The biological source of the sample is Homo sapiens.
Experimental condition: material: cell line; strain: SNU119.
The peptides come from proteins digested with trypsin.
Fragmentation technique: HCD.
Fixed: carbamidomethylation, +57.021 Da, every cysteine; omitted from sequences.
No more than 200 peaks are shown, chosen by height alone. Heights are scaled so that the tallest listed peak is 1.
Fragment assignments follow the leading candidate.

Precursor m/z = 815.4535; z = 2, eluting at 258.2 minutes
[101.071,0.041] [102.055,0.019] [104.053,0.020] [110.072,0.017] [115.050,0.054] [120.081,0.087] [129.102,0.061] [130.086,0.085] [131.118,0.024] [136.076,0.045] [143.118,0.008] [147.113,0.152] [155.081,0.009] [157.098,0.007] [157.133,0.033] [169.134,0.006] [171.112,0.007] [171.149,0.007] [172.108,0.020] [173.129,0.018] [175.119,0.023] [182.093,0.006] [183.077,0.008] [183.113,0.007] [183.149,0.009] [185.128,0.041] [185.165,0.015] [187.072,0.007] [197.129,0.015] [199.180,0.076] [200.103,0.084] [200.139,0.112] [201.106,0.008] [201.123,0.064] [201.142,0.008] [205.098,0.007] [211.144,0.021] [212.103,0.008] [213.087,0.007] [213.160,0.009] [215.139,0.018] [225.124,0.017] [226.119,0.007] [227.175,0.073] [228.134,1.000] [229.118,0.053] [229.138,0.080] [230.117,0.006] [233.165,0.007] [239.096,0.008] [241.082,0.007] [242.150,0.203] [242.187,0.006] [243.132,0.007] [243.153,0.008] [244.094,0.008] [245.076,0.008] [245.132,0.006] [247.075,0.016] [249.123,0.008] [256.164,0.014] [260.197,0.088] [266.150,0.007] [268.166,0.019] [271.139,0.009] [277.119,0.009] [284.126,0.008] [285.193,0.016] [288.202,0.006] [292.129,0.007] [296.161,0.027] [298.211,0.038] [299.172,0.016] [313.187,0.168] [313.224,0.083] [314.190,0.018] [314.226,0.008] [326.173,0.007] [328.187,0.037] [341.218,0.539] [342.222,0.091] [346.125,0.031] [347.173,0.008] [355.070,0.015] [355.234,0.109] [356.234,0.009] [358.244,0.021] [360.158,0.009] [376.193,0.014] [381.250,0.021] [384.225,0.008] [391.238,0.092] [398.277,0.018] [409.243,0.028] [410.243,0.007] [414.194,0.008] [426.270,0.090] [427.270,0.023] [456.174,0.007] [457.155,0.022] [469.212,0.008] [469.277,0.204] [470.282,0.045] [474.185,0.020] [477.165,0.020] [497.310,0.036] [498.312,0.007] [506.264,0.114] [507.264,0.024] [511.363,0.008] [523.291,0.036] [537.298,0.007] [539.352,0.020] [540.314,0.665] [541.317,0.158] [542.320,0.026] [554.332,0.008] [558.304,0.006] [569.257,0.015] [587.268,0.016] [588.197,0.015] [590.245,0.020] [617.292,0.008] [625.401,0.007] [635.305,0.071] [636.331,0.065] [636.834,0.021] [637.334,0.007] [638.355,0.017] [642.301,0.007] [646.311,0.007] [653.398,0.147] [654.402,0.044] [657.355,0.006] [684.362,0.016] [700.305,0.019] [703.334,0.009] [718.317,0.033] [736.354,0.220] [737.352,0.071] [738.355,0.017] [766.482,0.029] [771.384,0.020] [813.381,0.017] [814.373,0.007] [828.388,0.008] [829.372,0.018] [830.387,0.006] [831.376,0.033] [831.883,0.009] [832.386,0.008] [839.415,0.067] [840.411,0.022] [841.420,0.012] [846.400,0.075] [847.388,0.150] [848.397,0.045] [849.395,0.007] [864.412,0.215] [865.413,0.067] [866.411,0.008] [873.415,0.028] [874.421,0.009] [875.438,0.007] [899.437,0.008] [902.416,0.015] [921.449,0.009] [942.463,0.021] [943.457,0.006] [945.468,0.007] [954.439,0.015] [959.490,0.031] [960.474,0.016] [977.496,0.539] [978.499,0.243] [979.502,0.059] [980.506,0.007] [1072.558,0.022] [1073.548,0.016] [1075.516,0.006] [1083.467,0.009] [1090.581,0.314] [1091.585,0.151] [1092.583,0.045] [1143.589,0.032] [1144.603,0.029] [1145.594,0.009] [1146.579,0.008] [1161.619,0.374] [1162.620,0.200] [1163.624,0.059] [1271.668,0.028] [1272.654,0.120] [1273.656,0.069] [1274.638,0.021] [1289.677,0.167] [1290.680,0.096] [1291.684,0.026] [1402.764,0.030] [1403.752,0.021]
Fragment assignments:
147.11	y1
260.20	y2
391.24	y3
506.26	y4
635.31	y5
736.35	y6
864.41	y7
977.50	y8
1090.58	y9
1161.62	y10
1289.68	y11
1402.76	y12
115.05	b1
228.13	b2
341.22	b3
469.28	b4
540.31	b5
653.40	b6
766.48	b7
129.10	y1-H2O
130.09	y1-NH3
242.19	y2-H2O
617.29	y5-H2O
846.40	y7-H2O
847.39	y7-NH3
959.49	y8-H2O
960.47	y8-NH3
1073.55	y9-NH3
1271.67	y11-H2O
1272.65	y11-NH3
636.33	y11-H2O++
523.29	b5-NH3
200.14	a2
313.22	a3
625.40	a6
157.13	internal-AI-CO
172.11	internal-QA-CO
185.13	internal-AI
199.18	internal-LL-CO
200.10	internal-QA
227.18	internal-LL
242.15	internal-LQ
245.08	internal-ED
245.13	internal-ML
247.08	internal-DM
298.21	internal-AIL
313.19	internal-LQA
346.13	internal-TED
355.23	internal-LLQ
360.16	internal-DML
426.27	internal-LLQA
474.19	internal-QTED
477.17	internal-TEDM
101.07	imm(Q)
102.06	imm(E)
104.05	imm(M)
201.11	internal-QA iso1
201.14	a2 iso1
229.14	b2 iso1
243.15	internal-LQ iso1
314.19	internal-LQA iso1
314.23	a3 iso1
342.22	b3 iso1
356.23	internal-LLQ iso1
427.27	internal-LLQA iso1
470.28	b4 iso1
507.26	y4 iso1
541.32	b5 iso1
542.32	b5 iso2
636.83	y11-H2O++ iso1
637.33	y11-H2O++ iso2
654.40	b6 iso1
737.35	y6 iso1
738.36	y6 iso2
848.40	y7-NH3 iso1
849.40	y7-NH3 iso2
865.41	y7 iso1
866.41	y7 iso2
978.50	y8 iso1
979.50	y8 iso2
980.51	y8 iso3
1091.59	y9 iso1
1092.58	y9 iso2
1162.62	y10 iso1
1163.62	y10 iso2
1273.66	y11-NH3 iso1
1290.68	y11 iso1
1291.68	y11 iso2
Proposed peptides:
* [Carbamyl]-ALLQAILQTEDMLK (high, 99%)
Monoisotopic mass: 1628.8807 Da | Precursor error: +7.2 ppm | Explained intensity: 84% | Bond coverage: 13 of 13 | Protein: Desmoplakin (DSP, P15924) | Protein positions: 772-785 | Organism: Homo sapiens | Neutral mass: 1628.892 Da